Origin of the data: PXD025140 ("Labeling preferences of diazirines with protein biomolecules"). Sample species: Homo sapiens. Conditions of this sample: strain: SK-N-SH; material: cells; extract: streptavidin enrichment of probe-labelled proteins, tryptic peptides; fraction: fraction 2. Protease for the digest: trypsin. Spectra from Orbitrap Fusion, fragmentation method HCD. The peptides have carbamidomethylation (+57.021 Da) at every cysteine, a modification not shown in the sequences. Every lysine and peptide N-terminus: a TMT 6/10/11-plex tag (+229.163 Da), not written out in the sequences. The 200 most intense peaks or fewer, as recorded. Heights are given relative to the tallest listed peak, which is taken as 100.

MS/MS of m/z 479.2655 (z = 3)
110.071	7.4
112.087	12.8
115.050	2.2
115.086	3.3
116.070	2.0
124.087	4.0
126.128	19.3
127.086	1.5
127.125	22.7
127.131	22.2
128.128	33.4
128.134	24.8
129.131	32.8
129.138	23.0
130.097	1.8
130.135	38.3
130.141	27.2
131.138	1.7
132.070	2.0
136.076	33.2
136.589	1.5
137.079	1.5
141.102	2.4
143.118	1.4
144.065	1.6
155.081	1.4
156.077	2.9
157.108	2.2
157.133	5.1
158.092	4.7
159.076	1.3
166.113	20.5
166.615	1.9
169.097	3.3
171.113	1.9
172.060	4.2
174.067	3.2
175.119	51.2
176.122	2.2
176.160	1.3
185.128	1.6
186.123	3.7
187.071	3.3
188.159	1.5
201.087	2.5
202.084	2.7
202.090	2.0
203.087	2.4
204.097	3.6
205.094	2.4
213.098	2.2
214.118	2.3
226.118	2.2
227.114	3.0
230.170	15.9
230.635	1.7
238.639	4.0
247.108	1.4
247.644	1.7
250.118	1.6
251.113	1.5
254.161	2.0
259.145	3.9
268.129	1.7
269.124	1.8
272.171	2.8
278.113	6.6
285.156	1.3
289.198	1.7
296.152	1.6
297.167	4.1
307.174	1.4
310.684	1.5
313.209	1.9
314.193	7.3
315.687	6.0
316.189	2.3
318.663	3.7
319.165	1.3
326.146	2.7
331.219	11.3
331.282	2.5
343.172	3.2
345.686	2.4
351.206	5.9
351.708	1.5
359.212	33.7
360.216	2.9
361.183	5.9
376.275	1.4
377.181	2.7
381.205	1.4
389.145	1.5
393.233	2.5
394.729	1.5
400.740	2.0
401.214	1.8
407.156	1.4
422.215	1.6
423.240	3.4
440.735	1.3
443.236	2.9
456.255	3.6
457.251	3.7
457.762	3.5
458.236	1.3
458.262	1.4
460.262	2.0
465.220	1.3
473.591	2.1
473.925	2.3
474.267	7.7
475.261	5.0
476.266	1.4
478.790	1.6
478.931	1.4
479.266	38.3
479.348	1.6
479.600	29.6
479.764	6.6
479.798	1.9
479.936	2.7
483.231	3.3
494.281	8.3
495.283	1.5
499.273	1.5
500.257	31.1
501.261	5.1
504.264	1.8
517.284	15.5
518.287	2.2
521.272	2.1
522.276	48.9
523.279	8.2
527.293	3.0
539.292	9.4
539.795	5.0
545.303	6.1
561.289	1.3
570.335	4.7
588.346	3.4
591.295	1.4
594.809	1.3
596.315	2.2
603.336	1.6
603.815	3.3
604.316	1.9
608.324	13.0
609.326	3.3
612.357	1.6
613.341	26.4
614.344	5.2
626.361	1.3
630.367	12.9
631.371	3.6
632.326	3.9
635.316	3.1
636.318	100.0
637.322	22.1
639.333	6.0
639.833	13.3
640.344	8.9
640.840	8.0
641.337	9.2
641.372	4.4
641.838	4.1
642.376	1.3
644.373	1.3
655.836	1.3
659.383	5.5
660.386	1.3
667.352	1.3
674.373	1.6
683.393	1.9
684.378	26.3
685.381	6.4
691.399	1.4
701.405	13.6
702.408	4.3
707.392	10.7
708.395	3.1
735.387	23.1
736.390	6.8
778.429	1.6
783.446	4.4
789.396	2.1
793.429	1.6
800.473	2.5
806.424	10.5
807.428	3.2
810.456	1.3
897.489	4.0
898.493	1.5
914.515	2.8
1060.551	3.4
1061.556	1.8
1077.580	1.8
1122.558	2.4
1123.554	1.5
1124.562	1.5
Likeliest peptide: EYDYLFK (prob. 0.45)
Measured neutral mass: 1434.775 Da
Matched peaks:
126.128: reporter ion
127.125: reporter ion
127.131: reporter ion
128.128: reporter ion
128.134: reporter ion
129.131: reporter ion
129.138: reporter ion
130.135: reporter ion
130.141: reporter ion
131.138: reporter ion
136.076: imm Y
137.079: imm Y iso1
230.170: intact tag
331.219: a1+
359.212: b1+
360.216: b1+ iso1
376.275: y1+
457.762: y5++
458.262: y5++ iso1
473.591: p-NH3+++
473.925: p-NH3+++ iso1
479.266: p+++
479.600: p+++ iso1
479.936: p+++ iso2
494.281: a2+
495.283: a2+ iso1
504.264: b2-H2O+
522.276: b2+
523.279: b2+ iso1
539.292: y6++
539.795: y6++ iso1
897.489: y5-NH3+
898.493: y5-NH3+ iso1
914.515: y5+
1077.580: y6+